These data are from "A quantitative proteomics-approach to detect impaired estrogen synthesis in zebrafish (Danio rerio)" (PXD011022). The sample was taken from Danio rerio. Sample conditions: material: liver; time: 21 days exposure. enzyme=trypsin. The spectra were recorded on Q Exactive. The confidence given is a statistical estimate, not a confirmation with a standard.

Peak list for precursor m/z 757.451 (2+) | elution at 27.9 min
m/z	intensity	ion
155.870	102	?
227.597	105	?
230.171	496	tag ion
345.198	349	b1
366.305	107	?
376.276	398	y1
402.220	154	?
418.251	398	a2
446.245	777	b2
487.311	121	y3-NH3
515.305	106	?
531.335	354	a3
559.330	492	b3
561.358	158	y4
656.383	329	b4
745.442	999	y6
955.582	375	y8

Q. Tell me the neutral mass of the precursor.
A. Take the m/z, subtract 1.00728, multiply what remains by 2, and you get 1512.887 Da.

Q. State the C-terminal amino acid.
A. Lysine, K.

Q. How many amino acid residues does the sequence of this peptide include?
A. 11 amino acid residues.

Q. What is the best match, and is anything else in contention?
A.
#1 (tmt)-DTIPIPSGGAK(tmt) (firm, 99%)

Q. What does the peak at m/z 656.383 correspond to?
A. Peak at m/z 656.383, assigned b4: the first 4 residues (DTIP), charge 1+.

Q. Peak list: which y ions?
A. y1, y4, y6 and y8.

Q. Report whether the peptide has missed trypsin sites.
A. Missed sites: 0.

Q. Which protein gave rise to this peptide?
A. phosphoenolpyruvate carboxykinase (GTP) (pck2, Q6P3H6), residues 109 to 119.